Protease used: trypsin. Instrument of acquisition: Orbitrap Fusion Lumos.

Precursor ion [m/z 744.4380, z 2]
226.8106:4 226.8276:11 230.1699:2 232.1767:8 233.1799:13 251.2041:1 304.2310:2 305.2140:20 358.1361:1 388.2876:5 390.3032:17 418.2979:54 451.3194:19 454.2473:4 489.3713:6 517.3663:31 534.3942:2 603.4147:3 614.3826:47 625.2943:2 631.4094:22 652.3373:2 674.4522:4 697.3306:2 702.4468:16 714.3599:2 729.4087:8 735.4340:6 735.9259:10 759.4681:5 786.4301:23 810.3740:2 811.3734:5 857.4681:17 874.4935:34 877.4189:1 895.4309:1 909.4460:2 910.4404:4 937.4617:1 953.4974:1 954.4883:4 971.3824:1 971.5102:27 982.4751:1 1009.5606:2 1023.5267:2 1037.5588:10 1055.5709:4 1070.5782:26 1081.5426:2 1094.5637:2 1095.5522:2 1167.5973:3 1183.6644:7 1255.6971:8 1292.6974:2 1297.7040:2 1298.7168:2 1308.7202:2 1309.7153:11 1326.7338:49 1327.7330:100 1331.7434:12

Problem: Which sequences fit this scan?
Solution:
1. [TMTpro]-LVNAGDYK[TMTpro] | confident

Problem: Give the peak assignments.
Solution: y1 = 451.3194 | y2 = 614.3826 | y3 = 729.4087 | y4 = 786.4301 | y5 = 857.4681 | y6 = 971.5102 | y7 = 1070.5782 | b1 = 418.2979 | b2 = 517.3663 | b3 = 631.4094 | b4 = 702.4468 | b5 = 759.4681 | b6 = 874.4935 | b7 = 1037.5588 | y6-H2O = 953.4974 | y6-NH3 = 954.4883 | a1 = 390.3032 | a2 = 489.3713 | a3 = 603.4147 | a4 = 674.4522 | a7 = 1009.5606 | p-H2O^2 = 735.4340 | p-NH3^2 = 735.9259 | int NAGD = 358.1361 | cleaved tag = 305.2140

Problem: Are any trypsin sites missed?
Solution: The peptide contains none.

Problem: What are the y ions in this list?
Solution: y1, y2, y3, y4, y5, y6 and y7.